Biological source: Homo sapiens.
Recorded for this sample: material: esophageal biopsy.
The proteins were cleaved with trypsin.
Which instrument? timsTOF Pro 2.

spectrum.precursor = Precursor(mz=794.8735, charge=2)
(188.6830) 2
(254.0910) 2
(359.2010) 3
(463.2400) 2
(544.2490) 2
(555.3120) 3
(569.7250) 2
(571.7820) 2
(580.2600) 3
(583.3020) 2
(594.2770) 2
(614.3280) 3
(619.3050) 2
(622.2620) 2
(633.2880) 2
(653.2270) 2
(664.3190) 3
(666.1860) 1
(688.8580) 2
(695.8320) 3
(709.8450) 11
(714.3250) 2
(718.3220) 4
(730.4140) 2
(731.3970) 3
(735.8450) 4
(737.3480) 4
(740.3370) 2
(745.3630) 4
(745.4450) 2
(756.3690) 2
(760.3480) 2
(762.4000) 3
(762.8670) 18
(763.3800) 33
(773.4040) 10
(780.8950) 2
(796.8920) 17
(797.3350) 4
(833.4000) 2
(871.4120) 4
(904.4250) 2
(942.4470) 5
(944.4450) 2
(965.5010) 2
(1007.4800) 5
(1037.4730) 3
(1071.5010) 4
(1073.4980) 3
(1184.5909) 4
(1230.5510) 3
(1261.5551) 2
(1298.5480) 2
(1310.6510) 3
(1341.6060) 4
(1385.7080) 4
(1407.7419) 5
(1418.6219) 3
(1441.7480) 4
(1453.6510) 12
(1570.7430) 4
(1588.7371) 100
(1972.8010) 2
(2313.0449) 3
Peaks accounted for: {"y3 +PSR": 359.2010, "y6 +HM(ox)L": 756.3690, "y7 +D": 871.4120, "y8 +A": 942.4470, "y9 +E": 1071.5010, "y10 +L": 1184.5909, "y12 +SM(ox)": 1418.6219, "b11": 1230.5510}
Match: AVSM(ox)LEADHM(ox)LPSR, 90%
PTMs: oxidation on M4 and oxidation on M10 | Calculated monoisotopic mass: 1587.7385 Da | Mass error: -3.8 ppm | Share of listed intensity explained: 8% | Cleavages seen: 7 of 13 | From protein: Plakophilin-2 (PKP2, Q99959) | Order not fixed by the main ion series: A1-V2, S3-M4, H9-L11, P12-R14